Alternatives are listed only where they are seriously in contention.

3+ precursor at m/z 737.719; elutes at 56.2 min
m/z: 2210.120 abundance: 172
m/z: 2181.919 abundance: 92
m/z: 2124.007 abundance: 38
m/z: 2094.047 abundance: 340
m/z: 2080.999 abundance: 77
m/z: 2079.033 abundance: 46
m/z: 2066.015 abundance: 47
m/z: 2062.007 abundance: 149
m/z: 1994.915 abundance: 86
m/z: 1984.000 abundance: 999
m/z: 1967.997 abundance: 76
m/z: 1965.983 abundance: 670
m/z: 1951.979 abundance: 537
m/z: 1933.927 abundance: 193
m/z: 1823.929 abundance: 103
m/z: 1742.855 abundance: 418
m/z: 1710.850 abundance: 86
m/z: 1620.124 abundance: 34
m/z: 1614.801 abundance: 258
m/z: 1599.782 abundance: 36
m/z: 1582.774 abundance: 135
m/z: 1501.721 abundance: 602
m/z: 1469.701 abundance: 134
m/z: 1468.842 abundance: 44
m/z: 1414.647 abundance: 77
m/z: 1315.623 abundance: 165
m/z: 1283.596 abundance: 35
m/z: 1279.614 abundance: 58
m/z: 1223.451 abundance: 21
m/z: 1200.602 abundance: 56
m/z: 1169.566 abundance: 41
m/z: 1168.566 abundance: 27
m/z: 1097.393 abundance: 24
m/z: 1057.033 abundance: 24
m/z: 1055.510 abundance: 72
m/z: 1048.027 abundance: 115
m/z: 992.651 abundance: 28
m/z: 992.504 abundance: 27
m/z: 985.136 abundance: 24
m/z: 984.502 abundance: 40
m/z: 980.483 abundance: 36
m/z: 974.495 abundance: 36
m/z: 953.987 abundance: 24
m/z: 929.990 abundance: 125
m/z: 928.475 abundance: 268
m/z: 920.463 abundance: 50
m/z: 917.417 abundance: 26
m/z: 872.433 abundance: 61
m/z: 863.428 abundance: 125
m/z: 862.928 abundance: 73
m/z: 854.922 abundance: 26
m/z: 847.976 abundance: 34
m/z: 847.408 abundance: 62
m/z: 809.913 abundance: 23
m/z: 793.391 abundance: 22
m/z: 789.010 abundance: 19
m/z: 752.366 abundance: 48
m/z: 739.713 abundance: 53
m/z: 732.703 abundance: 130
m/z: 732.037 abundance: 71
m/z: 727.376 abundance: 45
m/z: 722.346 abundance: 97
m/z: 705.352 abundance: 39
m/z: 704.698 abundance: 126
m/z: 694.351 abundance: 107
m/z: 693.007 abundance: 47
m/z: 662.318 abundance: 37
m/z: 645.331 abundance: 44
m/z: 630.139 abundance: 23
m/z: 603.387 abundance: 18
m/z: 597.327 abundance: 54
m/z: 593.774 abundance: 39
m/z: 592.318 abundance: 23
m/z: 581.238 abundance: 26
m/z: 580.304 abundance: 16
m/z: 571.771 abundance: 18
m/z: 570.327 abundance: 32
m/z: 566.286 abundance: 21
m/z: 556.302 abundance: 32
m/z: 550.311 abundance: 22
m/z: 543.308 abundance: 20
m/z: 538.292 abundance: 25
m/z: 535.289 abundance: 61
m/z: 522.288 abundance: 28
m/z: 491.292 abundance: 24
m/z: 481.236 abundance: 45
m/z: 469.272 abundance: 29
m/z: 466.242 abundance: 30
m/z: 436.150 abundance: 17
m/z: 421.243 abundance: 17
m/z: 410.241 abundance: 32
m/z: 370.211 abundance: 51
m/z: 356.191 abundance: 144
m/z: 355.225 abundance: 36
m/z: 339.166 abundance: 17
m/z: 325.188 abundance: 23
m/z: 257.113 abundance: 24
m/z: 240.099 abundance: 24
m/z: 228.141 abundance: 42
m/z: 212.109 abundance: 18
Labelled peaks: none made
Likeliest peptide: no peptide assigned
Neutral mass: 2210.135 Da

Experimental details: Taxon: Homo sapiens. Experimental condition: material: esophageal biopsy. The proteins had been digested by trypsin. Acquired on timsTOF Pro 2.